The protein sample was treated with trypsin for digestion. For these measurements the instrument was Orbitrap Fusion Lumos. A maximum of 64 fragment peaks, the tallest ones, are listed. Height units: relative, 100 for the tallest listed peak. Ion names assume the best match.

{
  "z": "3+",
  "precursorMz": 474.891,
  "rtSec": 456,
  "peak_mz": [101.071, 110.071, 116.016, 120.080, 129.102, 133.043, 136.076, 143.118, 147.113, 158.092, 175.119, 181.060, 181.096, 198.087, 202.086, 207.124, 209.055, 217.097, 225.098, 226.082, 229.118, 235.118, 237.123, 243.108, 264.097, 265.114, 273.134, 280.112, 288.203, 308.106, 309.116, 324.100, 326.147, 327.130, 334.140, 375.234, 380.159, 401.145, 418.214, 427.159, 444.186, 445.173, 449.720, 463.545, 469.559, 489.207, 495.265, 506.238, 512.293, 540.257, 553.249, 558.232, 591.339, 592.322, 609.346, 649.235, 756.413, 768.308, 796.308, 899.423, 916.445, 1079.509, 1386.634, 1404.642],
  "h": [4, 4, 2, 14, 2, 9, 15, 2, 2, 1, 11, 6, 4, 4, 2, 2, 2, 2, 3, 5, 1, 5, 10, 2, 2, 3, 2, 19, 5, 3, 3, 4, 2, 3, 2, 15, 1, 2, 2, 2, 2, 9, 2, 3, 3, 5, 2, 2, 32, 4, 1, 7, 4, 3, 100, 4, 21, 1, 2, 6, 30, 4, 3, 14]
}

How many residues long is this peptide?
The peptide has 11 residues.

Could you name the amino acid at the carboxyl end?
Residue: arginine (R).

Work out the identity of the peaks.
- 101.07: a1
- 110.07: imm H
- 120.08: imm F
- 133.04: imm C(cam)
- 136.08: imm Y
- 158.09: y1-NH3
- 175.12: y1
- 207.12: PH-CO internal
- 225.10: b2-H2O
- 226.08: b2-NH3
- 235.12: PH internal
- 243.11: b2
- 280.11: C(cam)F-CO internal
- 288.20: y2
- 308.11: C(cam)F internal
- 324.10: YC(cam) internal
- 326.15: b3-H2O
- 327.13: b3-NH3
- 375.23: y3
- 449.72: y7-H2O++
- 489.21: b4-H2O
- 495.27: y4-NH3
- 512.29: y4
- 540.26: y8++
- 591.34: y5-H2O
- 592.32: y5-NH3
- 609.35: y5
- 649.24: b5-H2O
- 756.41: y6
- 796.31: b6-H2O
- 899.42: y7-NH3
- 916.45: y7
- 1079.51: y8

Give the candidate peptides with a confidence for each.
QNTYC(cam)FPHSLR
Reliability: 0.99

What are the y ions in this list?
y1, y2, y3, y4, y5, y6, y7 and y8.

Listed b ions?
b2.

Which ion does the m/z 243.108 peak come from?
The m/z 243.108 peak is b2, meaning the first 2 residues (QN), charge 1+.

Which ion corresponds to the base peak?
The ion observed at m/z 609.346 is y5. It represents the last 5 residues (PHSLR), charge 1+.